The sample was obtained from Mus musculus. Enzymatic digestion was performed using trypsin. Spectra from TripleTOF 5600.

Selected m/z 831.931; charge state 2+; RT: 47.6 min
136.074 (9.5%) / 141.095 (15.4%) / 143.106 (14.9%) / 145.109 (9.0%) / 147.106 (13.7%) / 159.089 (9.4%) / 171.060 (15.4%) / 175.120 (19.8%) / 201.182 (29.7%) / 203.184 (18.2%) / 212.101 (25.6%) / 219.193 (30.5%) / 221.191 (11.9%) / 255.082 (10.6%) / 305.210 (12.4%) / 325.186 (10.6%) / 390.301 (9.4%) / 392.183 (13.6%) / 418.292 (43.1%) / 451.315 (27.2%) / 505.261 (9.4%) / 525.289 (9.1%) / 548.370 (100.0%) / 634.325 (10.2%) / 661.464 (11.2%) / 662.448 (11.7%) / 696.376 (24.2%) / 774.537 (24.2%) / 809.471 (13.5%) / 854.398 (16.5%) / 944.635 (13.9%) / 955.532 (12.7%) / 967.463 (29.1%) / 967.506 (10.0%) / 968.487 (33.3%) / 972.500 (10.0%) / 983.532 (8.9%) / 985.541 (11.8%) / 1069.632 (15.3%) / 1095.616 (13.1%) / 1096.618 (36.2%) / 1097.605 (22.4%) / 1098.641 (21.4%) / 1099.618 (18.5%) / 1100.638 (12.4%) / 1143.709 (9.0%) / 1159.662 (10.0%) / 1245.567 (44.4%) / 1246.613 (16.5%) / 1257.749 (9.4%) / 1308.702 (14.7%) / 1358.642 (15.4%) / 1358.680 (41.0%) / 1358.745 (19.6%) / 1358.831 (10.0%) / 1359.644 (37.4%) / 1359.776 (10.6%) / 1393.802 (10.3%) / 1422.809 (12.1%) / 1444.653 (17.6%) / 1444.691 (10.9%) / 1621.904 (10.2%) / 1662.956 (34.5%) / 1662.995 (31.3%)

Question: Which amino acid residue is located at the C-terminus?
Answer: Arginine [R].

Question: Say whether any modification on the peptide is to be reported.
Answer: Yes. What should be reported: an iTRAQ 8-plex tag on the N-terminus.

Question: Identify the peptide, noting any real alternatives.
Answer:
#1 [iTRAQ8plex]-LYDLYWQAMR: high, 99%

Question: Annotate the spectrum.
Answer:
ion	m/z
immonium Y	136.074
immonium W	159.089
y1	175.120
cleaved tag	305.210
a1	390.301
b1	418.292
y4	505.261
b3	696.376
b4	809.471
y6	854.398
y7	967.463
y9	1245.567

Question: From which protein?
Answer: Myb-binding protein 1A (Mybbp1a, Q7TPV4), residues 1132 to 1141.